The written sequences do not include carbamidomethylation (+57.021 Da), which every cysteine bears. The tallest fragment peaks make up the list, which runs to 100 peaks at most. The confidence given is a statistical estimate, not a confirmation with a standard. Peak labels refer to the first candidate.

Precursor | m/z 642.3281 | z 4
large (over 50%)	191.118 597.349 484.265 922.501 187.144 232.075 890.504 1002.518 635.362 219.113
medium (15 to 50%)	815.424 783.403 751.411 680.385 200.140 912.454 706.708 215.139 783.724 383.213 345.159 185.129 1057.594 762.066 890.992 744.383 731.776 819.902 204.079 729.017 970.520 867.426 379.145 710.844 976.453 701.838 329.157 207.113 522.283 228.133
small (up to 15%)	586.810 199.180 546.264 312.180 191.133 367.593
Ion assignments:
- AI internal, 185.129
- TL-CO internal, 187.144
- a2+, 191.118
- AC-CO internal, 204.079
- TL internal, 215.139
- b2+, 219.113
- AC internal, 232.075
- y2+, 312.180
- CAI internal, 345.159
- b3+, 379.145
- y3+, 383.213
- y4+, 484.265
- y5+, 597.349
- y6-CH4SO+, 680.385
- y6+, 744.383
- y20+++, 783.403
- y7+, 815.424
- b14++, 819.902
- b15-H2O++, 867.426
- y16-CH4SO++, 890.504
- y16++, 922.501
- y17-CH4SO++, 970.520
- y17++, 1002.518
Putative peptide: FACAICPHRPVLDTLAM[Oxidation]LTAHR
Confidence in the match: near certain, 99%
Elemental formula: C111H180N34O30S3
Mass error: +2.6 ppm
Share of listed intensity explained: 66%
Bonds covered: 11 of 21
Source protein: Sodium channel modifier 1 (Scnm1, Q8K136)
Position in protein: 42-63
Species: Mus musculus
Measured neutral mass: 2565.283 Da
Order taken from the database: F1-A2, A4-I5, P7-T14, H21-R22

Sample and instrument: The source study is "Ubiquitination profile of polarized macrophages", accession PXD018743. Species: Mus musculus. Sample conditions: material: macrophages; treatment: interleukin-4; extract: K-ε-GG ubiquitin remnant peptide enrichment. Digestion was done with trypsin. Acquisition details: instrument Q Exactive, fragmentation HCD.